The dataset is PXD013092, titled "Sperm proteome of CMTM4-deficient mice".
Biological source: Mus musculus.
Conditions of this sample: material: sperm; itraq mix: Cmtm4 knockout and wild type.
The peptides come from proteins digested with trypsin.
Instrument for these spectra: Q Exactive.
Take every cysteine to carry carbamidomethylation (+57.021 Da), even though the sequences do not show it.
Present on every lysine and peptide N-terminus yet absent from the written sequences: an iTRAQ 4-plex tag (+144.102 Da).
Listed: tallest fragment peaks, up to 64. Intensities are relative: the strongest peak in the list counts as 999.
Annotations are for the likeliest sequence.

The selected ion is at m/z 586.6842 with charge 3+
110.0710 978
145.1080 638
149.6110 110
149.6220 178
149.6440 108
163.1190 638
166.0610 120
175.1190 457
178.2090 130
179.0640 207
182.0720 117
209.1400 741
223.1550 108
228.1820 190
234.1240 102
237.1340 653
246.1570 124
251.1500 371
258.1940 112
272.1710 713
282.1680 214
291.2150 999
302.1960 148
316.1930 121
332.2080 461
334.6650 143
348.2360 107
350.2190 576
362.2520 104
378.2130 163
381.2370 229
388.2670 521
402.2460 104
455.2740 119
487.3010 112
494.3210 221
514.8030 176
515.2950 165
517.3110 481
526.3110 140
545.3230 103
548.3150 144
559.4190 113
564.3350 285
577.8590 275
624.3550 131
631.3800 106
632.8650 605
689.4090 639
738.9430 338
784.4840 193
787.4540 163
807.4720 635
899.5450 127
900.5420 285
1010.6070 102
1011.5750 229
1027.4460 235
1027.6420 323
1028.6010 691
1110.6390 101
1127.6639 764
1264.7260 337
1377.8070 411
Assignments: 291.22 = y1, 517.31 = y3, 787.45 = y5, 900.54 = y6, 1028.60 = y7, 514.80 = y7++, 1127.66 = y8, 564.34 = y8++, 1264.73 = y9, 632.87 = y9++, 1377.81 = y10, 689.41 = y10++, 738.94 = y11++, 282.17 = b1, 381.24 = b2, 494.32 = b3, 631.38 = b4, 316.19 = b4++, 402.25 = y2-H2O, 1011.58 = y7-NH3, 1110.64 = y8-NH3, 624.36 = y9-NH3++, 209.14 = int. HV-CO, 223.16 = int. LH-CO, 237.13 = int. HV, 251.15 = int. LH, 350.22 = int. VLH, 110.07 = immonium H, 145.11 = intact tag
Leading candidate: HVLHVQLNRPEK
Assignment confidence: secure, 99%
Modified residues: only the fixed ones | Formula: C73[13C]6H132N24[15N]2O19 | Calculated monoisotopic mass: 1757.0304 Da | Organism: Mus musculus | Order taken from the database: N8-R9, P10-E11